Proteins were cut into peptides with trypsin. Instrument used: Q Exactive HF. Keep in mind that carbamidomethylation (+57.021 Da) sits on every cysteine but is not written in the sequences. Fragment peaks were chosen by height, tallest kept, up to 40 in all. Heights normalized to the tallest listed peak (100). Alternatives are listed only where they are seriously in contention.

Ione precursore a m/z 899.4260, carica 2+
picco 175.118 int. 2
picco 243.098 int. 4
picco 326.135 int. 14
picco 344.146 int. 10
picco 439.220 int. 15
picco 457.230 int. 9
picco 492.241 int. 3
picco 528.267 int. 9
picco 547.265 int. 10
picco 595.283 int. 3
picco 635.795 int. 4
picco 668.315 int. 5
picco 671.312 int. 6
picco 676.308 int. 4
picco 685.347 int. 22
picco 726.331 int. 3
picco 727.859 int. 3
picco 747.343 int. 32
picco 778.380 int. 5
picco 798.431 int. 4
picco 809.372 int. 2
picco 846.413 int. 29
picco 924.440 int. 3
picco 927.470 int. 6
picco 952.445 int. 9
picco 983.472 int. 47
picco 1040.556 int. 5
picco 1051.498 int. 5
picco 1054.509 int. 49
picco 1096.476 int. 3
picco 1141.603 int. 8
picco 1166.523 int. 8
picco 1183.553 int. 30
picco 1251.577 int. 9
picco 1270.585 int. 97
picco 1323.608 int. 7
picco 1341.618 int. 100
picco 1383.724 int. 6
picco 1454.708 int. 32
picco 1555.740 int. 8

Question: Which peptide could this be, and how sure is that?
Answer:
#1 [Acetyl]-AETLASEAHVAEWADR [0.99]

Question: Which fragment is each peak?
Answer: 1341.618 is y12 | 1270.585 is y11 | 1054.509 is y9 | 983.472 is y8 | 747.343 is y6 | 1454.708 is y13 | 1183.553 is y10 | 846.413 is y7 | 439.220 is b4-H2O | 326.135 is b3-H2O | 344.146 is b3 | 547.265 is y4 | 528.267 is b5 | 457.230 is b4 | 1251.577 is b12 | 952.445 is b9 | 1166.523 is y10-NH3 | 1555.740 is y14 | 1323.608 is y12-H2O | 671.312 is y12²⁺ | 1051.498 is b10 | 778.380 is y14²⁺ | 676.308 is y5 | 635.795 is y11²⁺ | 243.098 is b2 | 924.440 is a9 | 492.241 is y8²⁺ | 726.331 is b7-H2O | 727.859 is y13²⁺ | 175.118 is y1

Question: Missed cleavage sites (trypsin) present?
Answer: Zero missed sites.

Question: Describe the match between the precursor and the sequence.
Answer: Calculation gives m/z 899.4237, hence an error of +2.5 ppm.